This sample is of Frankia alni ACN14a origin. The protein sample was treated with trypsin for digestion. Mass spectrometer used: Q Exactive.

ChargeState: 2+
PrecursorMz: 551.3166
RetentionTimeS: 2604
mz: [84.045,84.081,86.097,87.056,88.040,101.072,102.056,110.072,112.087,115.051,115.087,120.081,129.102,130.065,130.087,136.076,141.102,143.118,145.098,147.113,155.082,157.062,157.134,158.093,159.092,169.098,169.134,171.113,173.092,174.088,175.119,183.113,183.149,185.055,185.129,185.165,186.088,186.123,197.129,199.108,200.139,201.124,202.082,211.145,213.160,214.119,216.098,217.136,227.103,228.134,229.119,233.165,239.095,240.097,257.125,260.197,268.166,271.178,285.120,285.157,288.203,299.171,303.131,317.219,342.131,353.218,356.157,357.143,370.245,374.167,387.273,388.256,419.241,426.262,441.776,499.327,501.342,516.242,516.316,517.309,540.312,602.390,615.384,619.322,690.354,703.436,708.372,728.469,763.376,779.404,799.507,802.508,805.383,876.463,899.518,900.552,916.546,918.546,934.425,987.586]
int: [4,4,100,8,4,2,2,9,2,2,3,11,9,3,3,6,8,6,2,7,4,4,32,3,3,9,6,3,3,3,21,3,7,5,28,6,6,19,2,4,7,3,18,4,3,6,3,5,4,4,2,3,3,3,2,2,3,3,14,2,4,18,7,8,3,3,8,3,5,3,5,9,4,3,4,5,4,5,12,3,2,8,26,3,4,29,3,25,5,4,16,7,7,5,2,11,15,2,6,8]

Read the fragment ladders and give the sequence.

The 2+ precursor ion, m/z 551.3166, has neutral mass 1100.619 Da.

The y series is read from the C-terminus and starts from water plus a proton (19.018):
y1 175.119: +156.101 = R
y2 288.203: +113.084 = L/I
y3 387.273: +99.070 = V
y4 516.316: +129.043 = E
y5 615.384: +99.068 = V
y6 728.469: +113.085 = L/I
y7 799.507: +71.038 = A
y8 900.552: +101.045 = T
MH+ exceeds the last y ion by 201.07, corresponding to a gap consistent with N + S

b ions, from the N-terminus, starting at a proton (1.007):
b2 202.082: +201.075 = a gap consistent with N + S
b3 303.131: +101.049 = T
b4 374.167: +71.036 = A

So far the sequence reads (201.075 Da)TALVEVLR, with masses in place of the unread parts. L is written for L/I.

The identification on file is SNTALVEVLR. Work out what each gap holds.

Gap 201.075 -> SN (201.075)
Total: 1100.619 Da calculated, 1100.619 Da from the precursor.

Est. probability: 0.99
Matched peaks: imm E-H2O (84.045) | imm L/I (86.097) | imm N (87.056) | imm E (102.056) | imm R-NH3 (112.087) | y1-NH3 (158.093) | a2 (174.088) | y1 (175.119) | b2-NH3 (185.055) | b2 (202.082) | y2-NH3 (271.178) | b3-H2O (285.120) | y2 (288.203) | b3 (303.131) | b4-H2O (356.157) | b4-NH3 (357.143) | y3-NH3 (370.245) | b4 (374.167) | y3 (387.273) | y8-H2O++ (441.776) | y4 (516.316) | y5 (615.384) | y6 (728.469) | y7 (799.507) | y8 (900.552)
Probable second peptide in the scan: IANVTTLAGLK/2 at m/z 550.84, with y1 (147.113) | b2 (185.129) | y2 (260.197) | b3 (299.171) | y3 (317.219) | y4 (388.256) | y5 (501.342) | y6 (602.390) | y7 (703.436) | y8 (802.508) | y9 (916.546) | y10 (987.586)